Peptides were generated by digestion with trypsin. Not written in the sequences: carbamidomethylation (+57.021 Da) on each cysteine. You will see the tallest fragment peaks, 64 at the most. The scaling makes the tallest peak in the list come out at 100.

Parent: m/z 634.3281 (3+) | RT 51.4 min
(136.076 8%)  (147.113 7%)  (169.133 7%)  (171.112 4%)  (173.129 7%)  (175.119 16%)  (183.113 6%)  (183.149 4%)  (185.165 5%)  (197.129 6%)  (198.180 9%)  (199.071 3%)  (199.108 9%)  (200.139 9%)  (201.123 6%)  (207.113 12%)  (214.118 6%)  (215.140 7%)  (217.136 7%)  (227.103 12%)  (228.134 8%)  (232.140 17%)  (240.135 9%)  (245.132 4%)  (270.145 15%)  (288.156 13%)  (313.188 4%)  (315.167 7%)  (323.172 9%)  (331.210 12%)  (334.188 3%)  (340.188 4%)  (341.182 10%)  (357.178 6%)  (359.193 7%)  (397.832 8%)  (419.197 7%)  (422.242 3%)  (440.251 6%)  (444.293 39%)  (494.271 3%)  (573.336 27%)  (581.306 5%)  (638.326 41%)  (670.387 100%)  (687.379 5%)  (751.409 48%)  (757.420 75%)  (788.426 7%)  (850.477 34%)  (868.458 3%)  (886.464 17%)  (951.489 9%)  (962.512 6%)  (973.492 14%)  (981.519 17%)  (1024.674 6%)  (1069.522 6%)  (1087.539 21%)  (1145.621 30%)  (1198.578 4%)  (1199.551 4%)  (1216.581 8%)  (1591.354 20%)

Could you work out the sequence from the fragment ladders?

Neutral precursor mass: 1899.962 Da, from m/z 634.3281 at charge 3+.

y fragments, read from the C-terminus, starting with one water and one proton (19.018):
y1 175.119: +156.101 = R
y2 232.140: +57.021 = G
y3 331.210: +99.070 = V
y4 444.293: +113.083 = L/I
y5 573.336: +129.043 = E
y6 670.387: +97.051 = P
y7 757.420: +87.033 = S
y8 886.464: +129.044 = E
y9 973.492: +87.028 = S
y10 1087.539: +114.047 = N
y11 1216.581: +129.042 = E
The whole peptide (MH+) lies 684.39 above the last y ion, matching a stretch of undetermined residues

Together the steps give <684.39>ENSESPELVGR, with each open stretch written as its mass. Any L could be I.

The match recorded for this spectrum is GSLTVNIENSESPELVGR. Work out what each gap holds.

GSLTVNI accounts for the 684.39 gap (calc. 684.381).
Its calculated mass is 1899.954 Da, and the precursor gives 1899.962.

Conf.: confident
Fragment matches:
* 670.387 = y6
* 757.420 = y7
* 444.293 = y4
* 573.336 = y5
* 1087.539 = y10
* 886.464 = y8
* 232.140 = y2
* 175.119 = y1
* 973.492 = y9
* 331.210 = y3
* 227.103 = internal PE
* 341.182 = b4-H2O
* 200.139 = internal NI-CO
* 240.135 = b3-H2O
* 199.108 = internal PE-CO
* 228.134 = internal NI
* 1216.581 = y11
* 359.193 = b4
* 215.140 = internal LT
* 173.129 = internal SL-CO
* 315.167 = internal TVN
* 201.123 = internal SL
* 357.178 = internal NIE
* 197.129 = internal LT-H2O
* 440.251 = b5-H2O
* 1069.522 = y10-H2O
* 214.118 = internal VN
* 183.113 = internal SL-H2O
* 1198.578 = y11-H2O
* 340.188 = internal PEL
* 1199.551 = y11-NH3
* 868.458 = y8-H2O